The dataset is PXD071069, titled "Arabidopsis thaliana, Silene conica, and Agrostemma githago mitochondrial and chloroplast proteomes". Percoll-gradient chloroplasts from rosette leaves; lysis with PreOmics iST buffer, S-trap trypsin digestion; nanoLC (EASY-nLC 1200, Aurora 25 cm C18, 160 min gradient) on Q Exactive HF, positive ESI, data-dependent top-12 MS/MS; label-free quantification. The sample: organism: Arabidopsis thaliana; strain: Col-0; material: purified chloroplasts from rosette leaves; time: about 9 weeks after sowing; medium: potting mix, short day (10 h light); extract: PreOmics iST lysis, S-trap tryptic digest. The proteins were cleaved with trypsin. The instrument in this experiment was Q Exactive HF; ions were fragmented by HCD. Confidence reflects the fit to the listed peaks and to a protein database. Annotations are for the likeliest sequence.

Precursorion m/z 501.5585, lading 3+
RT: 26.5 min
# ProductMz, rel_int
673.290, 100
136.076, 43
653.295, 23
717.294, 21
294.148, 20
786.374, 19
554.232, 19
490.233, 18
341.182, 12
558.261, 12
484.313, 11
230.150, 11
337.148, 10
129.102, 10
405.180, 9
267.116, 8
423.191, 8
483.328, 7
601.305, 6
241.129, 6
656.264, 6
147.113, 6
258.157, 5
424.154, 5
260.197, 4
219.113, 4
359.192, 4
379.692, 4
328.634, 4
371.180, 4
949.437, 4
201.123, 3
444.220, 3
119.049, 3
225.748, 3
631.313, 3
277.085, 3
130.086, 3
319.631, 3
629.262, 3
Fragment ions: 673.290 (b6), 136.076 (immonium Y), 653.295 (y5-CH4SO), 717.294 (y5), 294.148 (y2), 786.374 (b7), 554.232 (y4), 490.233 (y4-CH4SO), 558.261 (b5), 230.150 (y2-CH4SO), 337.148 (b6++), 129.102 (y1-H2O), 405.180 (y3-H2O), 423.191 (y3), 241.129 (b2-NH3), 656.264 (b6-NH3), 147.113 (y1), 258.157 (b2), 424.154 (int YME), 359.192 (y3-CH4SO), 328.634 (b6-NH3++), 949.437 (b8), 444.220 (b4), 277.085 (int EM(+15.99)), 130.086 (y1-NH3)
Matches: {"TREGNDLYMEM(+15.99)K": "almost certain, 99%"}
Chemical formula: C61H99N17O23S2
Theoretical neutral mass: 1501.6541 Da
Matched intensity: 82%
Bond coverage: 9 of 11
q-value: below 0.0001
Order not fixed by the main ion series: T1-R2, E3-G4